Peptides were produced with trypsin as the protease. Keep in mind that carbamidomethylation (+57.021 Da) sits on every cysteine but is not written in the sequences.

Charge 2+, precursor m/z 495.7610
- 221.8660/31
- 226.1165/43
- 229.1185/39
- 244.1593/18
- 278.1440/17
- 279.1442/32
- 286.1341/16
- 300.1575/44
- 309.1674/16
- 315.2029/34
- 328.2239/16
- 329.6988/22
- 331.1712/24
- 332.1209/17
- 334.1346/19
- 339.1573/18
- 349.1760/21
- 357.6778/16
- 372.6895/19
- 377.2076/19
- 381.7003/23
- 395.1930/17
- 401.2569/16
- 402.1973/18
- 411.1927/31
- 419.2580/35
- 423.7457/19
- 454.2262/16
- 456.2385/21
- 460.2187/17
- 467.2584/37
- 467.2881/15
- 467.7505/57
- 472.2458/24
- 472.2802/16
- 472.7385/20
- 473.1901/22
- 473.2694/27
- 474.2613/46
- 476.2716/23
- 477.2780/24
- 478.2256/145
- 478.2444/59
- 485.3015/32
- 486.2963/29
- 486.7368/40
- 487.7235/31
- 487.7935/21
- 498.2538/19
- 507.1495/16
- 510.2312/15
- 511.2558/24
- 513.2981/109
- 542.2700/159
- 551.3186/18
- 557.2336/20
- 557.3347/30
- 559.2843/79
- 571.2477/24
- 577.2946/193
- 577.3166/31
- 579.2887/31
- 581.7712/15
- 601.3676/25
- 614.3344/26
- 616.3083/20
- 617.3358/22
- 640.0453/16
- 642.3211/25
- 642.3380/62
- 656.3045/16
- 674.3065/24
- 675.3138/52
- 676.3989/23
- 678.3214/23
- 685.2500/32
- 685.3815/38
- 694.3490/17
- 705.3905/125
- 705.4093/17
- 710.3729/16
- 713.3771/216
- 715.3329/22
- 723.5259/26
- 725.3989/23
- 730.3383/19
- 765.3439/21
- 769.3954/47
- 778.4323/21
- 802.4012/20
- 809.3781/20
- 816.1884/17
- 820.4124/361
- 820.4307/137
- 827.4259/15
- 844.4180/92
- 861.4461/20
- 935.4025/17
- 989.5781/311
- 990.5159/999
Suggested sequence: GLDKVEAMK (0.99)
Modified residues: none | Calculated monoisotopic mass: 989.5216 Da | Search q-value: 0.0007 | Order not shown by the fragments: none
Fragment assignments: 478.2256 y(4)+; 577.2946 y(5)+; 705.3905 y(6)+; 820.4307 y(7)+; 467.2584 y(8)++; 286.1341 b(3)+; 513.2981 b(5)+; 642.3380 b(6)+; 713.3771 b(7)+; 844.4180 b(8)+; 460.2187 y(4)-H2O+; 559.2843 y(5)-H2O+; 802.4012 y(7)-H2O+; 402.1973 y(7)-NH3++; 485.3015 a(5)+; 685.3815 a(7)+; 990.5159 parent+